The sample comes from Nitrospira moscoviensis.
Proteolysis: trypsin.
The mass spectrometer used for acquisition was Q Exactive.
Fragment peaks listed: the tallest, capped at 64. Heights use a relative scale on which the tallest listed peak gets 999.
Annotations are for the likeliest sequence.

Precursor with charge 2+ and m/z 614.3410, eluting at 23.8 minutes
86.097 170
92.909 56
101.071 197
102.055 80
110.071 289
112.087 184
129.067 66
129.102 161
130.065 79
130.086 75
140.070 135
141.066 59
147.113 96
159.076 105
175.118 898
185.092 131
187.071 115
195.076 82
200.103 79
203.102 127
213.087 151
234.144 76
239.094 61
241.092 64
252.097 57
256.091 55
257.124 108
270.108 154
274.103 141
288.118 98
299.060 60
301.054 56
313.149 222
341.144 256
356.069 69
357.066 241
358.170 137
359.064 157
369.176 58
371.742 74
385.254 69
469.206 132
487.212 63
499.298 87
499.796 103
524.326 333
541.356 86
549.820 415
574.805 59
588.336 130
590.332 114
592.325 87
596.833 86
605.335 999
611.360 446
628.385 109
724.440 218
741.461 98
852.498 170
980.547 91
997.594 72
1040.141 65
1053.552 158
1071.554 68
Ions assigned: y1 at 175.118 | y4 at 541.356 | y5 at 628.385 | y6 at 741.461 | y9 at 997.594 | y9²⁺ at 499.298 | y10²⁺ at 549.820 | b3 at 288.118 | b5 at 487.212 | b10 at 1053.552 | y4-NH3 at 524.326 | y5-NH3 at 611.360 | y6-NH3 at 724.440 | y7-NH3 at 852.498 | y9-NH3 at 980.547 | b2-H2O at 213.087 | b3-H2O at 270.108 | b4-H2O at 341.144 | b5-H2O at 469.206 | a1 at 102.055 | a2 at 203.102 | precursor-H2O²⁺ at 605.335 | int. GA at 129.067 | int. TG-H2O at 141.066 | int. TG at 159.076 | int. SP at 185.092 | int. AQ at 200.103 | int. GAQ at 257.124 | int. TGAQ at 358.170 | Imm-L/I at 86.097 | Imm-Q at 101.071 | Imm-R-NH3 at 112.087 | y9²⁺+i at 499.796
Leading candidate: ETGAQLSPLRR - almost certain, 99%
Mods: none
Precursor mass error: -4.6 ppm
Measured neutral mass: 1226.667 Da